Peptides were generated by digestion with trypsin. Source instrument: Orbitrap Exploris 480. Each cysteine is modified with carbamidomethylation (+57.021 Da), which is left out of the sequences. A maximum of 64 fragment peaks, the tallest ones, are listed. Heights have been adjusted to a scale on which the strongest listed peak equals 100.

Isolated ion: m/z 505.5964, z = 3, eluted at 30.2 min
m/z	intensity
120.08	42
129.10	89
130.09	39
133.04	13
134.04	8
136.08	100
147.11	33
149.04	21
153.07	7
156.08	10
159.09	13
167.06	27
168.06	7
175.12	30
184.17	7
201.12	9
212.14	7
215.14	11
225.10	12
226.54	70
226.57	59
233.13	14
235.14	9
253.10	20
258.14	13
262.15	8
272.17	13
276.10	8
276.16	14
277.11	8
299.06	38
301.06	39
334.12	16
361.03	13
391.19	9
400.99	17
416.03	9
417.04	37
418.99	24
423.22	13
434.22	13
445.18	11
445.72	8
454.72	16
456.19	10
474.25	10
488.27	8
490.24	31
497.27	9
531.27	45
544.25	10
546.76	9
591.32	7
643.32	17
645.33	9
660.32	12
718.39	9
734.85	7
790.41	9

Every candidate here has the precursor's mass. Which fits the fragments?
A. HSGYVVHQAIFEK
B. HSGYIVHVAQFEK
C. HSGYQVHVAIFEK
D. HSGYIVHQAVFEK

Result: A, HSGYVVHQAIFEK.

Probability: 99%
Fragment assignments: {"136.08": "imm(Y)", "129.10": "y1-18", "120.08": "imm(F)", "130.09": "y1-17", "147.11": "y1", "490.24": "b9^2", "643.32": "b6", "454.72": "b8^2", "276.16": "y2", "423.22": "y3", "258.14": "y2-18", "225.10": "b2", "445.18": "b4", "544.25": "b5", "718.39": "y6-17", "445.72": "b8-18^2"}